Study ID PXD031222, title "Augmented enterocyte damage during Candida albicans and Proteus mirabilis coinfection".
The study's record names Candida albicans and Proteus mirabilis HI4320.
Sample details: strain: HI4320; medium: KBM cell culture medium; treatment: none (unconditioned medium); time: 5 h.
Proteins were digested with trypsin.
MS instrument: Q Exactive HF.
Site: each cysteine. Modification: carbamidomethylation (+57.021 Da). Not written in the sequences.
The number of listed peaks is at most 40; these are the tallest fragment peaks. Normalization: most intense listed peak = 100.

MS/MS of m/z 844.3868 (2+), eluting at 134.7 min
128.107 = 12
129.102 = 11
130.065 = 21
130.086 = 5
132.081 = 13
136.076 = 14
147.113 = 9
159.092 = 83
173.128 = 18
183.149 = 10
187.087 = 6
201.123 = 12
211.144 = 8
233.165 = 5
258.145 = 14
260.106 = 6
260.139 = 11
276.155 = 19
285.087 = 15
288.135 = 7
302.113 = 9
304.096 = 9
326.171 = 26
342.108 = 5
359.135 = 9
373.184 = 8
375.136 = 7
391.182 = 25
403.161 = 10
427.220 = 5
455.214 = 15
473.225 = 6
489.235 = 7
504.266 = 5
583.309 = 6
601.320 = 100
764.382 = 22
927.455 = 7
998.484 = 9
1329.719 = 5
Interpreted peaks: {"y5": 601.320, "Imm-W": 159.092, "internal PLD": 326.171, "y3": 391.182, "y6": 764.382, "y2": 276.155, "a2": 173.128, "internal PLDE": 455.214, "y2-H2O": 258.145, "Imm-Y": 136.076, "b2": 201.123, "y1-H2O": 129.102, "internal TW-CO": 260.139, "internal PL-CO": 183.149, "internal TWD": 403.161, "y1": 147.113, "internal WDG": 359.135, "internal WD": 302.113, "internal DGM": 304.096, "y8": 998.484, "internal PL": 211.144, "internal DGMA": 375.136, "y7": 927.455, "internal TW": 288.135, "internal YPLD": 489.235, "y5-H2O": 583.309, "internal GMA": 260.106, "y4": 504.266, "y1-NH3": 130.086}
Best match: VTWDGMAYYPLDEK, 99%
Modified residues: none | Chemical formula: C78H110N16O24S | Monoisotopic mass: 1686.7600 Da | Precursor error: -0.5 ppm | Backbone bonds with an ion: 9 of 13 | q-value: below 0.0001 | Organism: Proteus mirabilis | Precursor neutral mass: 1686.759 Da